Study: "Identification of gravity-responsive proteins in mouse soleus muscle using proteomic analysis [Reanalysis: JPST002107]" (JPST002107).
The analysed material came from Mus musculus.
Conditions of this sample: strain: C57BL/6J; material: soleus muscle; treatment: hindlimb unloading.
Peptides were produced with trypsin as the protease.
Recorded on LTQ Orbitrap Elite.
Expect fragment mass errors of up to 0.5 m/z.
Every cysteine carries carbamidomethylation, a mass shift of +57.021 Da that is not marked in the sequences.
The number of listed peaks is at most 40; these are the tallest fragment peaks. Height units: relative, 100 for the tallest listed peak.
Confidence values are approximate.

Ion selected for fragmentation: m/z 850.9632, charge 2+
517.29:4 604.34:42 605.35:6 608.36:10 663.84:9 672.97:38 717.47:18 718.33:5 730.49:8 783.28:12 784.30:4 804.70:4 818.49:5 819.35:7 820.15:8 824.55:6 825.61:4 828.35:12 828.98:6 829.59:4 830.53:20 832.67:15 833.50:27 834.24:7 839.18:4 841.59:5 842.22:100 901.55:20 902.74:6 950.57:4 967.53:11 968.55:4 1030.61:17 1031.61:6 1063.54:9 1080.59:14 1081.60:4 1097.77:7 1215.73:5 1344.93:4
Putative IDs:
  QLEEK(+43.01)EALISQLTR	35%
Annotation:
| m/z | ion |
|---|---|
| 842.22 | p-H2O++ |
| 604.34 | y5 |
| 830.53 | y7 |
| 901.55 | y8 |
| 717.47 | y6 |
| 1030.61 | y9 |
| 1080.59 | b9-NH3 |
| 783.28 | b6-NH3 |
| 967.53 | b8-NH3 |
| 730.49 | y12++ |
| 605.35 | y5 isotope |
| 1031.61 | y9 isotope |
| 902.74 | y8 isotope |
| 718.33 | y6 isotope |
| 517.29 | y4 |
| 1081.60 | b9-NH3 isotope |
| 784.30 | b6-NH3 isotope |
| 968.55 | b8-NH3 isotope |